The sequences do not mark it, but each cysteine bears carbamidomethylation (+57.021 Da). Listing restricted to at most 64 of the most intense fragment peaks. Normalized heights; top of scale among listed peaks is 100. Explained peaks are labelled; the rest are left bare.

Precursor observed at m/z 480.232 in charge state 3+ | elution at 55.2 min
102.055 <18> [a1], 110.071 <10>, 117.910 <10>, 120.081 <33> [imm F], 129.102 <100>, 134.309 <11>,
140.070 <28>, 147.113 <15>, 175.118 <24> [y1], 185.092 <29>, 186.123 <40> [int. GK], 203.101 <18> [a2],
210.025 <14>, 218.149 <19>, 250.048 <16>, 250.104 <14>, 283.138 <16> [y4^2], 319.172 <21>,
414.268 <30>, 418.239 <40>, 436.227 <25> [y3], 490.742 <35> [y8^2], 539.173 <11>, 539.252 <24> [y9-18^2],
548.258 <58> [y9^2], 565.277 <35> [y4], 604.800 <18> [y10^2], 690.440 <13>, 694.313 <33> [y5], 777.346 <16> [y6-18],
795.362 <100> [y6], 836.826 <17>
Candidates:
* ETLDGKTEEFNR	confident
Modified residues: none
Elemental formula: C60H95N17O24
Calculated mass: 1437.6736 Da
Bonds covered: 8 of 11
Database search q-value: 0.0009
Neutral mass: 1437.674 Da

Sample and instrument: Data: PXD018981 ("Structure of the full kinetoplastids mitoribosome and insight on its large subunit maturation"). Organisms in this study: Leishmania tarentolae and Trypanosoma cruzi cruzi. The protease here was trypsin. The experiment used Q Exactive as its mass spectrometer.